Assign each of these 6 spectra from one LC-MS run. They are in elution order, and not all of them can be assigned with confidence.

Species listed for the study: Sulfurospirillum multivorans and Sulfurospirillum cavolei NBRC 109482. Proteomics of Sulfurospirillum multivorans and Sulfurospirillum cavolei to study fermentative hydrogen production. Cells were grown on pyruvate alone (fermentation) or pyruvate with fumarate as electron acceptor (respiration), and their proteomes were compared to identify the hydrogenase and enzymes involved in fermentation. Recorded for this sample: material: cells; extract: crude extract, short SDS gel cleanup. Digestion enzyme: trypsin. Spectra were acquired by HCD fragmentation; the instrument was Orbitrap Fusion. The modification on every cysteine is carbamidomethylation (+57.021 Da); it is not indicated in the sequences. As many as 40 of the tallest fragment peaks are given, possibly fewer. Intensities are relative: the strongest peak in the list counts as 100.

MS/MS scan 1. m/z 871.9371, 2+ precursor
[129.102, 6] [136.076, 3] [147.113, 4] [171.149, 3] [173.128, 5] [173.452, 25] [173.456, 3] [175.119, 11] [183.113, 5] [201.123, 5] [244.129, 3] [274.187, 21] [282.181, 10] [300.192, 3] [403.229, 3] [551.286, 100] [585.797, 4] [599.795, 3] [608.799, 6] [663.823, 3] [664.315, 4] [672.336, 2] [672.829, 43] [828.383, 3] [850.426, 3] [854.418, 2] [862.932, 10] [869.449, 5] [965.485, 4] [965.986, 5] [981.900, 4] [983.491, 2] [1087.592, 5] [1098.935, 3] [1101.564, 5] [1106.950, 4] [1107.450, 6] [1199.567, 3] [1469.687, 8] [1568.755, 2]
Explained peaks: y1 175.12; y2 274.19; y3 403.23; y9 1101.56; y9 2+ 551.29; y10 2+ 608.80; y11 2+ 672.83; b13 1469.69; b14 1568.76; y7-NH3 869.45; y8-NH3 983.49; y10-NH3 1199.57; y10-H2O 2+ 599.80; y11-H2O 2+ 663.82; y11-NH3 2+ 664.32; prec-H2O 2+ 862.93
Assignment: GLLDQN(+0.98)TNPTREEVR - fairly confident, 85%
Elemental formula: C71H119N23O28
Precursor error: +0.1 ppm
Matched intensity: 66%
Neutral mass: 1741.860 Da
Order not fixed by the main ion series: G1-D4, T7-E12

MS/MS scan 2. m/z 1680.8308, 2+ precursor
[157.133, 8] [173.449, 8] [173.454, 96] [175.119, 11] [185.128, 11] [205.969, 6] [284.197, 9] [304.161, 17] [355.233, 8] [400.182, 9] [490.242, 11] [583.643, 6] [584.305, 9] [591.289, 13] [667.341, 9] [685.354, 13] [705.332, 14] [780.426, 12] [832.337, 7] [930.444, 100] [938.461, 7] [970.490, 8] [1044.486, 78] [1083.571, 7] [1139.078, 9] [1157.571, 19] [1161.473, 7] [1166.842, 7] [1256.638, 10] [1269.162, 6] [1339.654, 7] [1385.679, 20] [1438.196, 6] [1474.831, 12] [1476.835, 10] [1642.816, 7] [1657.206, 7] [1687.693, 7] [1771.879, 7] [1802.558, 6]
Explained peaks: y1 175.12; y2 304.16; y3 490.24; y4 591.29; y5 705.33; y7 930.44; y8 1044.49; y9 1157.57; y10 1256.64; y11 1385.68; y14 1642.82; b2 185.13; b3 284.20; b4 355.23; b6 584.31; b7 685.35; b10 970.49; b11 1083.57; b7-H2O 667.34; b8-H2O 780.43; a2 157.13; internal-VAND 400.18
Assignment: AIVANDTIDGLGNTFSGATGVEVINPQNTWER isolated at M+1 - confident, 98%
Elemental formula: C145H227N41O51
Matched intensity: 65%
Neutral mass: 3359.647 Da (M+1 peak)
Order not fixed by the main ion series: A1-I2, N5-D6, I8-G10, G12-A18, T19-V21, P26-Q27

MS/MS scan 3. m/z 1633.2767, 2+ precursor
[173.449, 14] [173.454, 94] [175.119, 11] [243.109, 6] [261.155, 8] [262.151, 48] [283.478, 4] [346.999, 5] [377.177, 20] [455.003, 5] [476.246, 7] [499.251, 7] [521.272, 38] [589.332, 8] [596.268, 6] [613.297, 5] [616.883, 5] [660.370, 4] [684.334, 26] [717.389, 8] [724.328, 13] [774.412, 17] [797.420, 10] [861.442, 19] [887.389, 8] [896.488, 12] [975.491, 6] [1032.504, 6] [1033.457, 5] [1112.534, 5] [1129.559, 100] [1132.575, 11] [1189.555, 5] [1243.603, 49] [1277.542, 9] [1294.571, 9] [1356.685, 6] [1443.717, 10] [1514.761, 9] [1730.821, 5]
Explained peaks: y1 175.12; y2 262.15; y3 377.18; y4 476.25; y5 589.33; y6 660.37; y7 717.39; y8 774.41; y9 861.44; y10 975.49; y11 1032.50; y12 1129.56; y13 1243.60; y14 1356.69; y15 1443.72; y16 1514.76; y18 1730.82; b5 499.25; b6 613.30; b9 1033.46; b11 1294.57; y12-NH3 1112.53; b6-NH3 596.27; b7-NH3 724.33; b8-NH3 887.39; b11-NH3 1277.54; internal-NQ 243.11
Assignment: NN(+0.98)VGLNQYENFIQTDASINPGNSGGALVDSR - tentative, 55%; else N(+0.98)NVGLNQYENFIQTDASINPGNSGGALVDSR - tentative, 40%
The site of the modification is ambiguous.
Neutral mass: 3264.539 Da

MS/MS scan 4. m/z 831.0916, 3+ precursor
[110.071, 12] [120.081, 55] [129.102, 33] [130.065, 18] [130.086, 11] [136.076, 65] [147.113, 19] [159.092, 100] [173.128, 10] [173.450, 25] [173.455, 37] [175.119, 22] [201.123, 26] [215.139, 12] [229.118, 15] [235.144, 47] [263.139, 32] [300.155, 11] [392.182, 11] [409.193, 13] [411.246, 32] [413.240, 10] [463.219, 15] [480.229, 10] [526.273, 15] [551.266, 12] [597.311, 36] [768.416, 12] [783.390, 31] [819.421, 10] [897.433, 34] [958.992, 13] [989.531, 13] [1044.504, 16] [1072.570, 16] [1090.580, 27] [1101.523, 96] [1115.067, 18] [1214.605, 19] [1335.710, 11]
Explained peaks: y1 175.12; y3 411.25; y4 526.27; y5 597.31; y6 783.39; y7 897.43; y8 1044.50; y9 1101.52; y9 2+ 551.27; y10 1214.61; b2 263.14; b3 392.18; b4 463.22; b7 819.42; b9 989.53; b10 1090.58; b10-H2O 1072.57; a2 235.14; internal-VT-CO 173.13; internal-VT 201.12; internal-VE 229.12; internal-VEA 300.16; internal-VEAL 413.24; Imm-H 110.07; Imm-F 120.08; Imm-Y 136.08; Imm-W 159.09
Assignment: YVEALKDAVTWLGFNWADHVR isolated at M+1 - confident, 99%
Elemental formula: C117H168N30O31
Matched intensity: 77%
Neutral mass: 2490.253 Da (M+1 peak)
Order not fixed by the main ion series: Y1-V2, L5-D7, A8-V9, H19-V20

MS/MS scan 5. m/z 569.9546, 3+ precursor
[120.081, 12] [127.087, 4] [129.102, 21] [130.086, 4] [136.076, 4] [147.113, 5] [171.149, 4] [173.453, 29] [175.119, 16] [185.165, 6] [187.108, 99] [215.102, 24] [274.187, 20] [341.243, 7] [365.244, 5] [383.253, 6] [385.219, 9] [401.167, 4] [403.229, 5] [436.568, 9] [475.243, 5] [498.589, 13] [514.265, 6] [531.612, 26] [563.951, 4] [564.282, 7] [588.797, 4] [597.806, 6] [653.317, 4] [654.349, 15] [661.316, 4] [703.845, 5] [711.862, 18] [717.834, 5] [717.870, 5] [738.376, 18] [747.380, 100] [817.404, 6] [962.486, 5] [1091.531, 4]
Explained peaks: no ion series assigned
Assignment: unassigned
Neutral mass: 1706.842 Da

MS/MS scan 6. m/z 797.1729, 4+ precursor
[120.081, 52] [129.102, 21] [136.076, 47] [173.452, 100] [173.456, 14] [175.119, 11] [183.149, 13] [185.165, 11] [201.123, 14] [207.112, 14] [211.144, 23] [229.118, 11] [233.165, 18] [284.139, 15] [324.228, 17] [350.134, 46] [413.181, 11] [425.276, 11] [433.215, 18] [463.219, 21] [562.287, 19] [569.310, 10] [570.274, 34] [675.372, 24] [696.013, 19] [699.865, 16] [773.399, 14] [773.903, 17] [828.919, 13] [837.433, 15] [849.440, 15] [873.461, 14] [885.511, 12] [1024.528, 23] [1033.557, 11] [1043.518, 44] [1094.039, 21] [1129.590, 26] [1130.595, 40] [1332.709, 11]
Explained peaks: y1 175.12; y4 433.22; y5 570.27; y10 1024.53; y11 2+ 569.31; y14 2+ 699.87; y15 2+ 773.40; y16 2+ 837.43; y19 2+ 1043.52; y19 3+ 696.01; y20 2+ 1094.04; b3 350.13; b4 463.22; b5 562.29; b6 675.37; b8 885.51; y16-NH3 2+ 828.92; a2 207.11; internal-LP-CO 183.15; internal-DI-CO 201.12; internal-LP 211.14; internal-DI 229.12; internal-PW 284.14; internal-LPI 324.23; internal-PWE 413.18; internal-PIIT 425.28; Imm-F 120.08; Imm-Y 136.08; y15 2+ isotope 773.90
Assignment: YADIVLPIITPWEQFGGFLGGNLIHSGNR isolated at M+1 - confident, 99%
Elemental formula: C149H222N38O40
Matched intensity: 68%
Neutral mass: 3184.662 Da (M+1 peak)
Order not fixed by the main ion series: Y1-D3, P7-I8, P11-E13, G16-F18, G20-I24, S26-N28